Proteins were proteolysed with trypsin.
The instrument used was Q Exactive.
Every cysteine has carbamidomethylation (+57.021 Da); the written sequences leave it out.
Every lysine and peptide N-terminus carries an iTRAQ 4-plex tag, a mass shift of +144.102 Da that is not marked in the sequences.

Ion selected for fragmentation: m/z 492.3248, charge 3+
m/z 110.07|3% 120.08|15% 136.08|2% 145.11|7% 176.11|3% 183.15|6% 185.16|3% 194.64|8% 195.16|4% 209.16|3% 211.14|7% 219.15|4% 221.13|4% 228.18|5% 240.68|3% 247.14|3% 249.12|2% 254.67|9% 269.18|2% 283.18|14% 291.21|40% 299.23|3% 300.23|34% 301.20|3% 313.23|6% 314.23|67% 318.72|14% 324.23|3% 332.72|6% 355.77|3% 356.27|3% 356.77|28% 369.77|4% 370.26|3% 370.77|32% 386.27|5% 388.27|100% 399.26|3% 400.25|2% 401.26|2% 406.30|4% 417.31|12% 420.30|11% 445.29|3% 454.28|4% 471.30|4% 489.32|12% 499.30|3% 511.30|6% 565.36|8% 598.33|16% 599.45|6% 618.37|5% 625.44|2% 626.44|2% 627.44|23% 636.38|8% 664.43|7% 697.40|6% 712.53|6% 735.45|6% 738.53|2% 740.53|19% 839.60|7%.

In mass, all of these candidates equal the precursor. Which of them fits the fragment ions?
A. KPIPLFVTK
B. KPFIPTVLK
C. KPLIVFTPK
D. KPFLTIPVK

C: KPLIVFTPK. Per candidate, the matched b and y ions number 5 for A, 3 for B, 14 for C and 3 for D.

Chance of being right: 0.90
Labelled peaks: 120.08: imm. F; 145.11: cleaved tag; 183.15: int. PL-CO; 194.64: y2^2; 209.16: b1^2; 211.14: int. PL; 219.15: int. VF-CO; 221.13: int. FT-CO; 247.14: int. VF; 249.12: int. FT; 291.21: y1; 314.23: b3^2; 324.23: int. PLI; 370.26: y2-H2O; 370.77: b4^2; 388.27: y2; 417.31: b1; 420.30: b5^2; 471.30: y3-H2O; 489.32: y3; 599.45: a3; 618.37: y4-H2O; 627.44: b3; 636.38: y4; 712.53: a4; 735.45: y5; 740.53: b4; 839.60: b5